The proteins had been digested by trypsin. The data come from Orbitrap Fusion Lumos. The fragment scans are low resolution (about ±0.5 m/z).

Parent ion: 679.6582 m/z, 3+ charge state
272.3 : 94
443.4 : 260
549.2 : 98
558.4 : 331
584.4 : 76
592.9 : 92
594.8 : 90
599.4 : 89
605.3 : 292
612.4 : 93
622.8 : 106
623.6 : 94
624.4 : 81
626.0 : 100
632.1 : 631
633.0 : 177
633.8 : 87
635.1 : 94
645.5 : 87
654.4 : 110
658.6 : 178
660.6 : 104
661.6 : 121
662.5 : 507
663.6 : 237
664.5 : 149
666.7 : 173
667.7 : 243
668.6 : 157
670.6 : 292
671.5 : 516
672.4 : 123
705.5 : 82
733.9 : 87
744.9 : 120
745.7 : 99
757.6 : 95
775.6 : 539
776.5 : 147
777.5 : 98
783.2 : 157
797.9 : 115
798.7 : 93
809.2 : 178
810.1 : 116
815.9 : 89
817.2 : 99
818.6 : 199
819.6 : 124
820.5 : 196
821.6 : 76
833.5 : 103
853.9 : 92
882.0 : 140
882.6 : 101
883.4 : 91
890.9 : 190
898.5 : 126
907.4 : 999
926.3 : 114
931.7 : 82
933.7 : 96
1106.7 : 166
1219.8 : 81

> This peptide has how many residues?
Peptide length = 18 residues.

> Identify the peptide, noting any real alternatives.
DAAYQIISDELM[Oxidation]LDGNPR (99%)

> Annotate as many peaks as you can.
- 272.3: y2
- 443.4: y4
- 558.4: y5
- 632.1: y11²⁺
- 662.5: b6
- 663.6: b6 isotope
- 671.5: y6
- 672.4: y6 isotope
- 775.6: b7
- 776.5: b7 isotope
- 809.2: y14²⁺
- 818.6: y7
- 819.6: y7 isotope
- 890.9: y15²⁺
- 926.3: y16²⁺
- 931.7: y8
- 1106.7: b10
- 1219.8: b11

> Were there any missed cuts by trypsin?
Zero.

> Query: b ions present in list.
b6, b7, b10 and b11.